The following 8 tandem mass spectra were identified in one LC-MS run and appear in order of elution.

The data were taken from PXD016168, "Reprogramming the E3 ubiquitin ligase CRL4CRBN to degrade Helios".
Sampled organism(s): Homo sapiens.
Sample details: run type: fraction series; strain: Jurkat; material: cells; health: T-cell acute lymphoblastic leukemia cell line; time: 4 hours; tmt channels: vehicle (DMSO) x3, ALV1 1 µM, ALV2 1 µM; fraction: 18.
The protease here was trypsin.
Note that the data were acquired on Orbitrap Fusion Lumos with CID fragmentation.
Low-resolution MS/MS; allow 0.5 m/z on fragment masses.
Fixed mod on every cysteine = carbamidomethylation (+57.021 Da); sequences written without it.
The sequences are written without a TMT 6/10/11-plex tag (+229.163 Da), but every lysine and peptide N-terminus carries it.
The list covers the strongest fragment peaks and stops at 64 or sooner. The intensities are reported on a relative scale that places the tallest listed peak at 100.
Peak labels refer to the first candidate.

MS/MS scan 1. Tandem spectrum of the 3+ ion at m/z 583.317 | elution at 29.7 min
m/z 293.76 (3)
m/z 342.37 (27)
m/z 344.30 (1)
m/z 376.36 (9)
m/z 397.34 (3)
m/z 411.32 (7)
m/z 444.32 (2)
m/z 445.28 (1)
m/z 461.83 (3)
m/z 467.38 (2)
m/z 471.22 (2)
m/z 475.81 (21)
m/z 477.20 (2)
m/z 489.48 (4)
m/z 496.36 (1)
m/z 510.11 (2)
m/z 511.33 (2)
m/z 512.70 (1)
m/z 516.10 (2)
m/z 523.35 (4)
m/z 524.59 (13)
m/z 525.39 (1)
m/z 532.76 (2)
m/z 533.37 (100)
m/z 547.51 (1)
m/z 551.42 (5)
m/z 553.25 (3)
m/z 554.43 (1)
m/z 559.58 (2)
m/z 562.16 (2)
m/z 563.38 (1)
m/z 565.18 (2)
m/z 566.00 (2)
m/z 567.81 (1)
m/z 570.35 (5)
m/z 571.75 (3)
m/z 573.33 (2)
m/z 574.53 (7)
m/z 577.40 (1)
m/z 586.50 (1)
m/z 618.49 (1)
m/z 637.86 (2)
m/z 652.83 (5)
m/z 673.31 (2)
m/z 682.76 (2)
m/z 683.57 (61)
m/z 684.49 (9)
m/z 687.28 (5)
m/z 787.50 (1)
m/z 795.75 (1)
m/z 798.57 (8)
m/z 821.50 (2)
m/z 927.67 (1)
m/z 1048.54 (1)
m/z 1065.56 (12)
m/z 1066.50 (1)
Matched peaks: 376.36: y_1 +K, 489.48: y_2 +L, 293.76: y_3^2 +P, 683.57: y_4 +P, 342.37: y_4^2, 798.57: y_5 +D, 570.35: b_3 +NPE, 821.50: b_5 +NH, 411.32: b_5^2, 475.81: b_6^2 +E, 1065.56: b_7 +D, 524.59: b_7-H2O^2 or y_7-NH3^2, 1066.50: b_7 isotope
Proposed sequence: NPENHEDPPLK (confidence 99%)

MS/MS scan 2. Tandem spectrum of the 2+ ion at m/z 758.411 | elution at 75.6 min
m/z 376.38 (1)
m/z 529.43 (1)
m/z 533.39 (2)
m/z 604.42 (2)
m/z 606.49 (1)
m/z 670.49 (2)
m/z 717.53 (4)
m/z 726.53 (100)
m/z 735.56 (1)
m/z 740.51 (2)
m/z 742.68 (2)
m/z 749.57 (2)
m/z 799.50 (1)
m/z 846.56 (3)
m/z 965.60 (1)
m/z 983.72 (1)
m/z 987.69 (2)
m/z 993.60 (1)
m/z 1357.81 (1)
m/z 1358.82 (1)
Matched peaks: 670.49: y_3 +FM[Oxidation]K, 533.39: b_3 +SSE, 604.42: b_4 +A, 717.53: b_5 +L, 846.56: b_6 +E, 993.60: b_7 +F, 749.57: p-H2O^2
Proposed sequence: SSEALEFM[Oxidation]K (confidence 90%)

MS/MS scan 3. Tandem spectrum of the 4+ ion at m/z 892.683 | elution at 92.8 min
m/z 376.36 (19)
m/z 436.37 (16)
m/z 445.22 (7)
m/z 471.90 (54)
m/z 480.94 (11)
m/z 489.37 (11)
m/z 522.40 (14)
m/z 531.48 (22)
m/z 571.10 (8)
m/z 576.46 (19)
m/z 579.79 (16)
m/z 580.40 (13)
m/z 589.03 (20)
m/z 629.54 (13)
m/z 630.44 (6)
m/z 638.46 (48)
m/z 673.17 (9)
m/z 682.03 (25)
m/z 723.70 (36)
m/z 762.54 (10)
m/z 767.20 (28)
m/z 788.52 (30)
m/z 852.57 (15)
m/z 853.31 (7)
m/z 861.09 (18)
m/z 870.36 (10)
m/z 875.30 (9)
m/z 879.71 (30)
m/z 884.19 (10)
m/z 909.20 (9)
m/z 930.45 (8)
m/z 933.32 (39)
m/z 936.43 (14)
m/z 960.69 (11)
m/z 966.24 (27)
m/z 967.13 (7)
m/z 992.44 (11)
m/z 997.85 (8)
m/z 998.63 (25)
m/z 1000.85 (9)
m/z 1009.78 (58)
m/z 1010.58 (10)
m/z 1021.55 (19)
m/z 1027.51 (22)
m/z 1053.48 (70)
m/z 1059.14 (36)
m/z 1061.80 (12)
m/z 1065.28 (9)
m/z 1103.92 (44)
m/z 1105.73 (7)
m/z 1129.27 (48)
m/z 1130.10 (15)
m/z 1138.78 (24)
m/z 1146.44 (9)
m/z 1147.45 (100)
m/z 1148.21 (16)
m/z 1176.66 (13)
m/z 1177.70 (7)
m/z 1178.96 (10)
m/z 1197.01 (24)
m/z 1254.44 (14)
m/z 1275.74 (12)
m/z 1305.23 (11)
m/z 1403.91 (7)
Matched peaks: 376.36: y_1 +K, 489.37: y_2 +L, 576.46: y_3 +S, 762.54: y_5 +GE, 723.70: y_11^2, 852.57: y_13^2 +EE, 909.20: y_14^2 +I, 966.24: y_15^2 +N, 1009.78: y_16^2 +S, 1053.48: y_17^2 +S, 1103.92: y_18^2 +T, 1147.45: y_19^2 +S, 1197.01: y_20^2 +V, 1254.44: y_21^2 +D, 870.36: y_22^3 +T, 788.52: b_5, 445.22: b_6^2 +T, 960.69: b_7 +A, 1176.66: b_9 +TD, 1275.74: b_10 +V, 933.32: b_16^2, 997.85: b_17^2 +E, 1105.73: b_19^2 +ES, 1403.91: b_24^2, 638.46: b_10^2 or y_15-H2O^3, 1177.70: b_9 isotope
Proposed sequence: STNQQTATDVSTSSNIEESVNHMDGESLK (confidence 99%)

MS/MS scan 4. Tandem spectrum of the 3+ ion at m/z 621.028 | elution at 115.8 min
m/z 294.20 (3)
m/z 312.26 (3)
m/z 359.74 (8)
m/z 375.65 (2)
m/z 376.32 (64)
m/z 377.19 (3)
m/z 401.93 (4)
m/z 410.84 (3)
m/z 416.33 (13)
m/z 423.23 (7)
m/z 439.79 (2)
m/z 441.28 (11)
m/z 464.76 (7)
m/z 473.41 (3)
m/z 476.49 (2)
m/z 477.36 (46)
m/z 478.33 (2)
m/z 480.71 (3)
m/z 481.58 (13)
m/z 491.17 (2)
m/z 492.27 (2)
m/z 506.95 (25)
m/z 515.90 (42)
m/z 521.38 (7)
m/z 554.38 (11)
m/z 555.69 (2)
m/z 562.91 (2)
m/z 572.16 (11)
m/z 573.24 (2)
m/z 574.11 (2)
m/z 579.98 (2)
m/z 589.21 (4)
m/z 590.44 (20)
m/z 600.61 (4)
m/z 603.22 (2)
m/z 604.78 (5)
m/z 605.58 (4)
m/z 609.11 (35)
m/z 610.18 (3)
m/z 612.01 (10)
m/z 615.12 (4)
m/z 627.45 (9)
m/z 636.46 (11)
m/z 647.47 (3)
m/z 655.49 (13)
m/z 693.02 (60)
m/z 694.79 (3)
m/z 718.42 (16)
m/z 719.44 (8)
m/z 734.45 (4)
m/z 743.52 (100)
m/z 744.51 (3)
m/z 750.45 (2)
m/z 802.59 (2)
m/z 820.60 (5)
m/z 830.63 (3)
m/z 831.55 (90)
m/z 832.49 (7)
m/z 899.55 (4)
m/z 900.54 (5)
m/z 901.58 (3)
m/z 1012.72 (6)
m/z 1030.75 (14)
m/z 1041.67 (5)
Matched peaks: 376.32: y_1 +K, 477.36: y_2 +T, 590.44: y_3 +L, 820.60: y_5 +TE, 1030.75: y_7 +PI, 515.90: y_7^2, 647.47: b_4, 718.42: b_5 +A, 359.74: b_5^2, 831.55: b_6 +I, 416.33: b_6^2, 464.76: b_7^2 +P, 1041.67: b_8 +I, 521.38: b_8^2, 636.46: b_10^2 +TE, 693.02: b_11^2 +L, 743.52: b_12^2 +T, 506.95: y_7-H2O^2, 627.45: b_10-H2O^2, 734.45: b_12-H2O^2, 572.16: b_9^2 or y_8^2, 377.19: y_1 isotope, 478.33: y_2 isotope, 832.49: b_6 isotope
Proposed sequence: DSSQAIPITELTK (confidence 99%)

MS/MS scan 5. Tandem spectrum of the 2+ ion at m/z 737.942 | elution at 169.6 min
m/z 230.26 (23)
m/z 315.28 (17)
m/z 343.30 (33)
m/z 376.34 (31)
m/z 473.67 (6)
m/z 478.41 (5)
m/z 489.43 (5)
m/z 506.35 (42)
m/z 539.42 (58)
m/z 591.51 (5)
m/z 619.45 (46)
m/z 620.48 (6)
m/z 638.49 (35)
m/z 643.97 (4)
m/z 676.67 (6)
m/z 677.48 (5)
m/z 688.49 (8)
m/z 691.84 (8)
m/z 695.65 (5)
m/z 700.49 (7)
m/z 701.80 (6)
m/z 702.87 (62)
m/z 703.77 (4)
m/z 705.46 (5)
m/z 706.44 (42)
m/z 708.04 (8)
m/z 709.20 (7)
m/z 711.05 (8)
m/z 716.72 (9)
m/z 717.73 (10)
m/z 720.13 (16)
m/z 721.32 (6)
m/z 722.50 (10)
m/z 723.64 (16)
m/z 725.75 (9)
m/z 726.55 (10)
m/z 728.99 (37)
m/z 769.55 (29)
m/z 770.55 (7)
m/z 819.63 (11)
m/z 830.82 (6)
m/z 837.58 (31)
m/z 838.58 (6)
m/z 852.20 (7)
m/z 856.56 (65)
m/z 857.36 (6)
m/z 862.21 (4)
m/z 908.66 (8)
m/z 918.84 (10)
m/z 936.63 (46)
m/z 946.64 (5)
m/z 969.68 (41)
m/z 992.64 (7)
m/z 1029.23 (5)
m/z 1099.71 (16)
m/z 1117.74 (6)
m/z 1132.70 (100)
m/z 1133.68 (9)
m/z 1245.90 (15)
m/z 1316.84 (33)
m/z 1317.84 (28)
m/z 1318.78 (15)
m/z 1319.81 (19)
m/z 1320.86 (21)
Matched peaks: 376.34: y_1 +K, 539.42: y_2 +Y, 638.49: y_3 +V, 769.55: y_4 +M, 856.56: y_5 +S, 969.68: y_6 +L, 1132.70: y_7 +Y, 343.30: b_1 +I, 506.35: b_2 +Y, 619.45: b_3 +L, 706.44: b_4 +S, 837.58: b_5 +M, 936.63: b_6 +V, 1099.71: b_7 +Y, 688.49: b_4-H2O, 819.63: b_5-H2O, 315.28: a_1, 478.41: a_2, 591.51: a_3, 908.66: a_6, 728.99: p-H2O^2, 770.55: y_4 isotope, 1133.68: y_7 isotope
Proposed sequence: IYLSMVYK (confidence 99%)

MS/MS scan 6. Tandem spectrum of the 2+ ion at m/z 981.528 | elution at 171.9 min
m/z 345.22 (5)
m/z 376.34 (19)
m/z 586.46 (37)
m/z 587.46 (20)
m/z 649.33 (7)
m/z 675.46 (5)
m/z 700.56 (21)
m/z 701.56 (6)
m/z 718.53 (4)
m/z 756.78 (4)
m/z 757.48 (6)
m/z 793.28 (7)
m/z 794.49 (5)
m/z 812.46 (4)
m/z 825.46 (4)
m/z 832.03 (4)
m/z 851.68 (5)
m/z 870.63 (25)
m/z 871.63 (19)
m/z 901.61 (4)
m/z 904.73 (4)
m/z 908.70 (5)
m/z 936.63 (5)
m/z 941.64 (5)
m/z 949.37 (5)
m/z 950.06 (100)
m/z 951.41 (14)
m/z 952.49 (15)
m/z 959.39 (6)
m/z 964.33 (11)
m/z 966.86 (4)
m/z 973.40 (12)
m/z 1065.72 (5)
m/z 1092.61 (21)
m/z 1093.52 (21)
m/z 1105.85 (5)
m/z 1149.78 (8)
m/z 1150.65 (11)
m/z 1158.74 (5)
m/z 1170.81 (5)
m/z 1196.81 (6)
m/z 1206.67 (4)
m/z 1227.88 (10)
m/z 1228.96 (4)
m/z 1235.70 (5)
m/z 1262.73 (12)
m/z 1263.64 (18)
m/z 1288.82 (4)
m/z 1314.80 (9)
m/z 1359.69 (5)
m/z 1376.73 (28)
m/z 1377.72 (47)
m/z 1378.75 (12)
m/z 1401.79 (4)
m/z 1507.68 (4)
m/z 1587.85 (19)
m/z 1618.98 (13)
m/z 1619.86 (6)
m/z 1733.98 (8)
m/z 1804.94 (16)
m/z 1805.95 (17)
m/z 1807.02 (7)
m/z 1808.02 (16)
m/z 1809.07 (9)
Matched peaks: 376.34: y_1 +K, 586.46: y_3 +PL, 700.56: y_4 +N, 870.63: y_6 +GL, 345.22: b_1 +D, 649.33: b_4 +CGS, 793.28: b_6 +SG, 1092.61: b_8 +WL, 1149.78: b_9 +G, 1262.73: b_10 +L, 1376.73: b_11 +N, 718.53: b_5-H2O, 1359.69: b_11-NH3, 973.40: p-NH3^2, 701.56: y_4 isotope
Proposed sequence: DCGSSGWLGLNPLK (confidence 99%)

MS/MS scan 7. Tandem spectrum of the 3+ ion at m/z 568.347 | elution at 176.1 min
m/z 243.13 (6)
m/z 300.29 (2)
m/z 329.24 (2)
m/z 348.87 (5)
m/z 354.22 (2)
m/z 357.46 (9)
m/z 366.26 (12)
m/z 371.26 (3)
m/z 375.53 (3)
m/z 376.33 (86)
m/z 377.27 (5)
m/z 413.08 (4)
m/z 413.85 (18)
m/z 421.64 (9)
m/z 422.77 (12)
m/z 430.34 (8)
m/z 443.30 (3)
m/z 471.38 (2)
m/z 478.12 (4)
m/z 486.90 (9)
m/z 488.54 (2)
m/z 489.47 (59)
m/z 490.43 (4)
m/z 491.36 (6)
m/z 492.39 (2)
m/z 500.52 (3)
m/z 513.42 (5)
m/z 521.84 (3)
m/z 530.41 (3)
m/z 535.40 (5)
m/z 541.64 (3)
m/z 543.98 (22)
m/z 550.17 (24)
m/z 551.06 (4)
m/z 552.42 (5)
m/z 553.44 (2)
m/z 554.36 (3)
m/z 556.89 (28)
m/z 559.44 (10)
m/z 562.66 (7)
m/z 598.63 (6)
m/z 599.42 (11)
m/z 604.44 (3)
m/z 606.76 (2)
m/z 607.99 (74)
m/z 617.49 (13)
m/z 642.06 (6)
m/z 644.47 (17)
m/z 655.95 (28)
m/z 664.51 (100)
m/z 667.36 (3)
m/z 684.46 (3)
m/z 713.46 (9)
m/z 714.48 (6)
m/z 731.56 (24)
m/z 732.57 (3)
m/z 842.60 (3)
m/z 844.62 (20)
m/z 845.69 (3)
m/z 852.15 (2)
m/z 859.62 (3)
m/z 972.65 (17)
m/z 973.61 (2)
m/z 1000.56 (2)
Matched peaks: 376.33: y_1 +K, 489.47: y_2 +L, 617.49: y_3 +Q, 731.56: y_4 +N, 859.62: y_5 +Q, 430.34: y_5^2, 530.41: y_7^2 +SL, 513.42: b_3 +GLL, 644.47: b_4 +M, 844.62: b_6 +SL, 422.77: b_6^2, 543.98: b_8^2 +QN, 607.99: b_9^2 +Q, 664.51: b_10^2 +L, 471.38: y_2-H2O, 842.60: y_5-NH3, 357.46: b_5-H2O^2, 413.85: b_6-H2O^2, 366.26: b_5^2 or y_4^2, 486.90: y_6^2 or b_7^2, 713.46: b_5-H2O or y_4-H2O, 972.65: y_6 or b_7, 377.27: y_1 isotope, 490.43: y_2 isotope, 732.57: y_4 isotope, 845.69: b_6 isotope
Proposed sequence: GLLMSLQNQLK (confidence 99%)

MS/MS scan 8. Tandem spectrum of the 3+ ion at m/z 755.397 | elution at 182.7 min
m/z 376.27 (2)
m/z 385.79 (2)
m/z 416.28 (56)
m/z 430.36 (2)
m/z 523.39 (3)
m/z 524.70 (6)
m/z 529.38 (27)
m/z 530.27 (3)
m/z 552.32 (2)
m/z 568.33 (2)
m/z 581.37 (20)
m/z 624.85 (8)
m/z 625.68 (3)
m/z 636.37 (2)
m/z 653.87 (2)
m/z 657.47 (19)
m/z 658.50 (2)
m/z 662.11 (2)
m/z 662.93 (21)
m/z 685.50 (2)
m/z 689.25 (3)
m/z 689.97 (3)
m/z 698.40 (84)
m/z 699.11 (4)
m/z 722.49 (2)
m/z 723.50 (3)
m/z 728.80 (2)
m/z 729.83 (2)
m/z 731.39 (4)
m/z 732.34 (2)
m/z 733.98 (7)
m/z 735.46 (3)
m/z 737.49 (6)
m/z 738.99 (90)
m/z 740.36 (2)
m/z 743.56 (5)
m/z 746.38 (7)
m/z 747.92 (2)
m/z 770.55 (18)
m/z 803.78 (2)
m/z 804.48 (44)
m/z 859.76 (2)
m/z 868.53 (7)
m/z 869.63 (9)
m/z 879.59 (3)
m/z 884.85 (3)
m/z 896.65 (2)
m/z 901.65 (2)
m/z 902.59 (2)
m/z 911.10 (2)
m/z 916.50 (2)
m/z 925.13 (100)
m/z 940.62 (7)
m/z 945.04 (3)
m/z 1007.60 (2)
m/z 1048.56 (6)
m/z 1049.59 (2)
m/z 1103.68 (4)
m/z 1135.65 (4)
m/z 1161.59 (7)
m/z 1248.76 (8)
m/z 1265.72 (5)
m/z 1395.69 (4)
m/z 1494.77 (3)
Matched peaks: 416.28: y_4, 529.38: y_5 +I, 657.47: y_6 +Q, 770.55: y_7 +I, 869.63: y_8 +V, 940.62: y_9 +A, 1103.68: y_10 +Y, 430.36: b_2 +SI, 1048.56: b_8, 1161.59: b_9 +I, 581.37: b_9^2, 662.93: b_10^2 +Y, 1395.69: b_11 +A, 698.40: b_11^2, 1494.77: b_12 +V, 804.48: b_13^2 +I, 868.53: b_14^2 +Q, 925.13: b_15^2 +I, 731.39: b_5-H2O, 738.99: b_12-H2O^2, 530.27: y_5 isotope, 658.50: y_6 isotope, 732.34: b_5-H2O isotope, 1049.59: b_8 isotope
Proposed sequence: SIGM[Oxidation]DPSDIYAVIQIPGSR (confidence 99%)